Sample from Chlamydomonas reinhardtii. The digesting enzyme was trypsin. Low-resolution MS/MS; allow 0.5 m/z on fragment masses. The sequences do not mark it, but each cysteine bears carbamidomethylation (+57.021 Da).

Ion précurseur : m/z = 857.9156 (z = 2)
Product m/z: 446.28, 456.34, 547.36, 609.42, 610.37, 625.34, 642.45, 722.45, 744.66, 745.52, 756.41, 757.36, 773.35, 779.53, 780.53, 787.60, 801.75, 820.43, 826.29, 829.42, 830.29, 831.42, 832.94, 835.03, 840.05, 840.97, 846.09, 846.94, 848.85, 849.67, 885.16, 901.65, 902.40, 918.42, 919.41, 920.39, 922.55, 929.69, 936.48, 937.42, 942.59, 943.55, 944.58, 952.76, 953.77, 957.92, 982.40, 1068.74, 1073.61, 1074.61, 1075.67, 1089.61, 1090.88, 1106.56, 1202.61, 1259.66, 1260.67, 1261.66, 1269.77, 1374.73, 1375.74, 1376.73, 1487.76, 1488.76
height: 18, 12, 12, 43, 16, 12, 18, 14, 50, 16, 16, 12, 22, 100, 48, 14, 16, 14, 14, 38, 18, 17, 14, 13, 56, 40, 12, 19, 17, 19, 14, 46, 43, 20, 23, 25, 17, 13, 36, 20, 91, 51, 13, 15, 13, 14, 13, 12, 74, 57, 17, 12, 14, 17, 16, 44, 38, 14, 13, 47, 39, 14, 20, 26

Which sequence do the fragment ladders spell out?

Given a precursor m/z of 857.9156 and a charge of 2+, the neutral mass equals 1713.817 Da.

y ions, from the C-terminus, starting at water plus a proton (19.018):
y? 446.28: +427.26 = an unread stretch
y? 609.42: +163.14 = Y
y? 722.45: +113.03 = L/I
y? 779.53: +57.08 = G
y? 942.59: +163.06 = Y
y? 1073.61: +131.02 = M
y? 1202.61: +129.00 = E
y? 1259.66: +57.05 = G
y? 1374.73: +115.07 = D
y? 1487.76: +113.03 = L/I
Delta mass, final y ion to intact peptide (MH+): 227.06 = a gap consistent with A + R, or K/Q + V, or L/I + N

b ladder as read from the N-terminus, with a proton (1.007) as the base:
b? 456.34: +455.33 = an unread stretch
b? 642.45: +186.11 = a gap consistent with W, or A + D, or E + G, or S + V
b? 773.35: +130.90 = M
b? 936.48: +163.13 = Y
b? 1106.56: +170.08 = a gap consistent with A + V, or G + L/I
b? 1269.77: +163.21 = Y
Gap between the last b ion and the whole peptide (MH+, less water): 427.04 = an unread stretch

That gives [227.06 Da]LDGEMYGLY[427.26 Da]; these steps do not settle the rest. Any L could be I.

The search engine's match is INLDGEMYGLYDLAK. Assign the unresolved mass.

227.06 Da is IN, whose residues add up to 227.127.
427.26 Da is DLAK, whose residues add up to 427.243.
The peptide's calculated mass is 1713.828 Da.

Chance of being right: 99%
Interpreted peaks:
* 446.28 = y4
* 456.34 = b4
* 609.42 = y5
* 610.37 = y5 M+1
* 625.34 = b6-NH3
* 642.45 = b6
* 722.45 = y6
* 744.66 = y13^2
* 756.41 = b7-NH3
* 773.35 = b7
* 779.53 = y7
* 780.53 = y7 M+1
* 848.85 = precursor-H2O^2
* 918.42 = b8-H2O
* 919.41 = b8-NH3
* 936.48 = b8
* 937.42 = b8 M+1
* 942.59 = y8
* 943.55 = y8 M+1
* 1073.61 = y9
* 1074.61 = y9 M+1
* 1089.61 = b10-NH3
* 1106.56 = b10
* 1202.61 = y10
* 1259.66 = y11
* 1260.67 = y11 M+1
* 1269.77 = b11
* 1374.73 = y12
* 1375.74 = y12 M+1
* 1487.76 = y13